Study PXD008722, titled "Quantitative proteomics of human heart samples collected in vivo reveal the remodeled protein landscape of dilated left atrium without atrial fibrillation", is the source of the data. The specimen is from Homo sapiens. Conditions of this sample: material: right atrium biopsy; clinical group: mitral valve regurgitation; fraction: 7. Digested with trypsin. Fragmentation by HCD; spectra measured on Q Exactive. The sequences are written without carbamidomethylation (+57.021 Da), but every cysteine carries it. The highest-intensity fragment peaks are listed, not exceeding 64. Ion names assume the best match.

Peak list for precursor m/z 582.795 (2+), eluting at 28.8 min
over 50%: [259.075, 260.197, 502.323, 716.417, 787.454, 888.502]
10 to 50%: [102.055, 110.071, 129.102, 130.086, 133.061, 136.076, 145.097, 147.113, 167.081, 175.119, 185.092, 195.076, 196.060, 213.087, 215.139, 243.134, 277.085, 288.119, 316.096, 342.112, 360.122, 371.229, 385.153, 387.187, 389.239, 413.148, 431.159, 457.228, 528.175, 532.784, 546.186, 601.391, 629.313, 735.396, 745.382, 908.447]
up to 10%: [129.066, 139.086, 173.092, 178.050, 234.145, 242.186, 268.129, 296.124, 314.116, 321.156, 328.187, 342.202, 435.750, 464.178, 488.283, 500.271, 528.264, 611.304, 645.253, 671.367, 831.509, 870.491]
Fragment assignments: 147.113 y1 | 260.197 y2 | 389.239 y3 | 502.323 y4 | 601.391 y5 | 716.417 y6 | 787.454 y7 | 888.502 y8 | 277.085 b2 | 129.102 y1-18 | 130.086 y1-17 | 242.186 y2-18 | 371.229 y3-18 | 870.491 y8-18 | 435.750 y8-18(2+) | 213.087 b2-64 | 259.075 b2-18 | 360.122 b3-18 | 431.159 b4-18 | 546.186 b5-18 | 645.253 b6-18 | 102.055 a1 | 145.097 internal-TA-28 | 173.092 internal-TA | 215.139 internal-IE-28 | 243.134 internal-IE | 288.119 internal-TAD | 328.187 internal-DVI | 342.202 internal-VIE | 387.187 internal-TADV | 457.228 internal-DVIE
Putative peptide: EM(ox)TADVIELK
Match confidence: 99%
Modified residues: oxidation on M2
Molecular formula: C49H85N11O19S
Intensity explained: 66%
Bonds covered: 8 of 9
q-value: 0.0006
Protein: Isoleucine--tRNA ligase, mitochondrial (IARS2, Q9NSE4)
Protein's organism: Homo sapiens